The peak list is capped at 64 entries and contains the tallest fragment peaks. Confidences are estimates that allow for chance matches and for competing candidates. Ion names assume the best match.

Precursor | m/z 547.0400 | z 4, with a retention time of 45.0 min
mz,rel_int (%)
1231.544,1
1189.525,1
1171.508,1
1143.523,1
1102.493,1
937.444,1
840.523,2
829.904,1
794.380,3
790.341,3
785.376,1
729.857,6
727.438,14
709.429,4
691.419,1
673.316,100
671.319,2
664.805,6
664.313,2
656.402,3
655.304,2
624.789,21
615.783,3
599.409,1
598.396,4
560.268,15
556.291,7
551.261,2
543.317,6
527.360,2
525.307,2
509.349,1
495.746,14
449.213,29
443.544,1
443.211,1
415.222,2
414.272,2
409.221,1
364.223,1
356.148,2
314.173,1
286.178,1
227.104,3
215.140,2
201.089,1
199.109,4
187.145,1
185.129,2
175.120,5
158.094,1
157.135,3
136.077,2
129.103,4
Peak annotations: 136.077 [immonium Y] | 157.135 [a2] | 158.094 [y1-NH3] | 175.120 [y1] | 185.129 [b2] | 187.145 [int. TL-CO] | 199.109 [int. PE-CO] | 201.089 [int. AE] | 215.140 [int. TL] | 227.104 [int. PE] | 286.178 [int. TLA] | 314.173 [int. LAE] | 356.148 [int. PEE] | 364.223 [b7^2] | 409.221 [y3] | 414.272 [b4] | 415.222 [int. TLAE] | 449.213 [y10^3] | 495.746 [y7^2] | 509.349 [b5-H2O] | 527.360 [b5] | 551.261 [y8-H2O^2] | 556.291 [y4] | 560.268 [y8^2] | 598.396 [b6] | 615.783 [y9-H2O^2] | 624.789 [y9^2] | 664.313 [y10-H2O^2] | 664.805 [y10-NH3^2] | 671.319 [y5] | 673.316 [y10^2] | 709.429 [b7-H2O] | 727.438 [b7] | 729.857 [y11^2] | 785.376 [y12-H2O^2] | 790.341 [int. PEEYRD] | 794.380 [y12^2] | 829.904 [y13^2] | 840.523 [b8] | 1102.493 [y8-NH3] | 1231.544 [y9-NH3]
ID: ALKTLAELPEEYRDFYAR - 99%
Formula: C100H153N25O30; Calculated mass: 2184.1215 Da; Bonds covered: 13 of 17; From protein: tRNA wybutosine-synthesizing protein 5 (TYW5, A2RUC4); Species: Homo sapiens; Precursor neutral mass: 2184.131 Da

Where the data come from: Sample origin: Homo sapiens. Digestion protease: trypsin. The fragments were produced by HCD.